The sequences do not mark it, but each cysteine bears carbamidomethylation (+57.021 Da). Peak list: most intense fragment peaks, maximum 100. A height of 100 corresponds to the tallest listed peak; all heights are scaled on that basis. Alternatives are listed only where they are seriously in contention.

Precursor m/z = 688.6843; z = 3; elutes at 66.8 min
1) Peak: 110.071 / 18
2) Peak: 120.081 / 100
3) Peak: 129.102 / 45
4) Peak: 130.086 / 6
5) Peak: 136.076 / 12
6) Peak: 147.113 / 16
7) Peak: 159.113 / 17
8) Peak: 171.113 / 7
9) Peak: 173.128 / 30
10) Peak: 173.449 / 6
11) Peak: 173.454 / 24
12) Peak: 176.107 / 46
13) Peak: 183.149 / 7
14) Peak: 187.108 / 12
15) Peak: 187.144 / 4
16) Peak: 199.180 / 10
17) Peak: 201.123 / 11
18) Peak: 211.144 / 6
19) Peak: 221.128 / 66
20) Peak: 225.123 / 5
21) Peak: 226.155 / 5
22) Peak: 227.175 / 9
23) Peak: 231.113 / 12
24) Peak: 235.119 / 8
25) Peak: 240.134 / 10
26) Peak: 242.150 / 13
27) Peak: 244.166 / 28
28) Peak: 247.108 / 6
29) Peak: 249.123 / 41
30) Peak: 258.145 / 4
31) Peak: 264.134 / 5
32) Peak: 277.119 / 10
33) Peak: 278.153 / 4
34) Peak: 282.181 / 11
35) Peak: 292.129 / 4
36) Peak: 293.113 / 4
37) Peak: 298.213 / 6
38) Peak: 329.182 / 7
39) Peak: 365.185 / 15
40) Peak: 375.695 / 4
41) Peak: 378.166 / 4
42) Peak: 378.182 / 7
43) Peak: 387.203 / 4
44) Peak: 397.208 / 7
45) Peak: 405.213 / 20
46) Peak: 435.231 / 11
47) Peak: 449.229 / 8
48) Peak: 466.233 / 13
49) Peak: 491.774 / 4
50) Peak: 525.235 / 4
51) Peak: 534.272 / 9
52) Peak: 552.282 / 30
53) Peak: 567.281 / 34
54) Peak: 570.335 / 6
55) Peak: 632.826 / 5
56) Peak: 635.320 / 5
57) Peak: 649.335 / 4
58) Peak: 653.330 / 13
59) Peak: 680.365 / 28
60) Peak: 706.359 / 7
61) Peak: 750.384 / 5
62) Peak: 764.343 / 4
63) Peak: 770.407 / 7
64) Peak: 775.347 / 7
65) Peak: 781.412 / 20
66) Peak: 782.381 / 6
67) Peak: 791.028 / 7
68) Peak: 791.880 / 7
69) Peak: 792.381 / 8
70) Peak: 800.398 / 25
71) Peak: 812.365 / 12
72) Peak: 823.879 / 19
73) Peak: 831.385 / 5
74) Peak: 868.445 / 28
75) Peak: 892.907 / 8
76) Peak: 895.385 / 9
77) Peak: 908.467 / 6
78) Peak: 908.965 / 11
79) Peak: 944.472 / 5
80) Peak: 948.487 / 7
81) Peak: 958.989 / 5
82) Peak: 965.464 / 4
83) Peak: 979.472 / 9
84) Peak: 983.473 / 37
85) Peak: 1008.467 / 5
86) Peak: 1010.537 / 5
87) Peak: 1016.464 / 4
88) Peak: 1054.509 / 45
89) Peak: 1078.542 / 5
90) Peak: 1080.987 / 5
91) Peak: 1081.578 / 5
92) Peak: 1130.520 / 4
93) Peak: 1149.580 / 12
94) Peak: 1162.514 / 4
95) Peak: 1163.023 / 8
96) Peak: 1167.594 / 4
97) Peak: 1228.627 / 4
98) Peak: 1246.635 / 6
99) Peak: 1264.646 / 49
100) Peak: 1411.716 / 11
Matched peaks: y(1) (147.113), y(2) (278.153), y(3) (365.185), y(4) (466.233), y(5) (567.281), y(6) (680.365), y(7) (781.412), y(8) (868.445), y(9) (983.473), y(10) (1054.509), y(11) (1167.594), y(12) (1264.646), y(12)(2+) (632.826), y(13) (1411.716), y(13)(2+) (706.359), y(14)(2+) (770.407), y(16)(2+) (908.467), y(17)(2+) (958.989), b(2) (249.123), b(4) (525.235), b(5) (653.330), b(6) (800.398), b(7)(2+) (449.229), b(8) (1010.537), b(9) (1081.578), y(1)-18 (129.102), y(1)-17 (130.086), y(9)-18 (965.464), y(11)-18 (1149.580), y(12)-18 (1246.635), b(2)-18 (231.113), b(3)-18 (378.182), b(5)-18 (635.320), b(6)-18 (782.381), a(2) (221.128), internal PL-28 (183.149), internal PL (211.144), internal EK-18 (240.134), internal EK (258.145), internal FE (277.119), internal PLA (282.181), internal TFE (378.166), internal FEK-18 (387.203), internal PLAD (397.208), internal FEK (405.213), internal FEKF (552.282), immonium F (120.081), y(16)(2+) isotope (908.965)
Best match: FTFEKFPLADSTLTTSMK (prob. 99%)
Theoretical neutral mass: 2063.0285 Da
Precursor mass error: +1.2 ppm
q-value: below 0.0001
Source protein: Carbamoyl phosphate synthase large chain (carB, A0AA86E1A4)
Residues: 358-375
Precursor neutral mass: 2063.031 Da

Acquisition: Species listed for the study: Sulfurospirillum multivorans and Sulfurospirillum cavolei NBRC 109482. Experimental condition: material: cells; extract: crude extract, short SDS gel cleanup. The proteins were cleaved with trypsin. Data were collected with HCD fragmentation on Orbitrap Fusion.